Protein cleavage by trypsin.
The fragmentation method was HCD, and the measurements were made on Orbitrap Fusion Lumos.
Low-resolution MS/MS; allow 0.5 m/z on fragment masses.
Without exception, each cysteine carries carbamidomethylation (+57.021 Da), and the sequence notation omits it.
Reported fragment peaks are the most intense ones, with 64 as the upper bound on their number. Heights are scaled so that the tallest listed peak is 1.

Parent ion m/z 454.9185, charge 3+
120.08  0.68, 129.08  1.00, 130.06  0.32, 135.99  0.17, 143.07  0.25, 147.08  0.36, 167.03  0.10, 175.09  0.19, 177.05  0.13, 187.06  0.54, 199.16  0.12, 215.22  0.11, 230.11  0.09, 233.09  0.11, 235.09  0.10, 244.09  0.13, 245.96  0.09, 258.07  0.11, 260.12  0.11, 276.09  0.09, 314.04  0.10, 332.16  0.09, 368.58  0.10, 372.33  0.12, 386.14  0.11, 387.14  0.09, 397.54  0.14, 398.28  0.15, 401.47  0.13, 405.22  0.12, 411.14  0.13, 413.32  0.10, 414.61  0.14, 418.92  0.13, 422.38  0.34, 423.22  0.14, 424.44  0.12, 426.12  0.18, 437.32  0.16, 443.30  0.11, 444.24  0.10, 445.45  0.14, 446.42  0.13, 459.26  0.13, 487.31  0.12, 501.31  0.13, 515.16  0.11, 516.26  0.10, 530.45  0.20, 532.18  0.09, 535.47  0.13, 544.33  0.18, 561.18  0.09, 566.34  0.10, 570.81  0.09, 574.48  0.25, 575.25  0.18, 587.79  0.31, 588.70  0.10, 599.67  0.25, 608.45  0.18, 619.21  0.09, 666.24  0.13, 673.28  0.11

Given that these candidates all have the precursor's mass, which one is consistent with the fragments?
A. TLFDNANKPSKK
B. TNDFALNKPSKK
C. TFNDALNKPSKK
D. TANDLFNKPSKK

A - TLFDNANKPSKK. Count of matched b and y ions: 11 for A, 9 for B, 8 for C and 9 for D.

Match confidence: confident
Matched peaks:
Imm-F: 120.08
y1-18: 129.08
y1: 147.08
a2: 187.06
b2: 215.22
y4: 459.26
y9(2+) or b9(2+): 501.31